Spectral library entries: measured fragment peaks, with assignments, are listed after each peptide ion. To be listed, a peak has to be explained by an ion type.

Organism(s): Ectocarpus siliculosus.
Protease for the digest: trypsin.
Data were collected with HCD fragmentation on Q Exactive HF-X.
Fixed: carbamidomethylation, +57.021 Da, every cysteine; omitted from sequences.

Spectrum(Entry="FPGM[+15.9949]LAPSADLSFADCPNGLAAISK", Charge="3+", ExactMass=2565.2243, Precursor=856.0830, peaks={870.5084: (100, "y9"), 1003.4555: (70, "b10"), 633.3073: (59, "b6"), 234.1452: (58, "y2"), 1145.5623: (46, "y11"), 1185.5615: (43, "b12-H2O"), 1216.6006: (33, "y12"), 1030.5353: (29, "y10"), 489.3039: (24, "y5"), 371.1562: (21, "PSAD internal"), 418.2667: (20, "y4"), 347.2295: (18, "y3"), 888.4300: (18, "b9"), 1203.5707: (17, "b12"), 1116.5424: (14, "b11"), 486.2375: (14, "PGM[+15.9949]LA internal"), 524.2854: (14, "PNGLAA internal"), 659.4124: (14, "y7"), 435.7606: (13, "y9²⁺"), 569.3104: (13, "b6-CH4SO"), 515.7719: (12, "y10²⁺"), 334.1399: (12, "FAD internal"), 207.1133: (11, "SF-CO internal"), 1363.6659: (11, "y13"), 235.1079: (11, "SF internal"), 269.1243: (10, "PNG internal"), 562.2702: (10, "b5"), 201.1234: (10, "y4-NH3²⁺"), 605.3126: (8, "a6"), 773.4520: (8, "y8"), 415.2000: (8, "PGM[+15.9949]L internal"), 1450.7023: (8, "y14"), 817.3900: (7, "b8"), 212.1029: (7, "PN internal"), 939.4561: (7, "b10-CH4SO"), 507.2561: (7, "y10-NH3²⁺"), 216.1344: (7, "y2-H2O"), 302.1173: (7, "PGM[+15.9949] internal"), 1536.7169: (7, "b15"), 219.1130: (6, "FA internal"), 484.2437: (6, "PSADL internal"), 453.2470: (6, "PNGLA internal"), 985.4513: (6, "b10-H2O"), 276.0650: (6, "DC internal"), 421.1707: (6, "SFAD internal"), 382.2088: (6, "PNGL internal"), 449.1860: (6, "b4")})
Probability correct: 0.95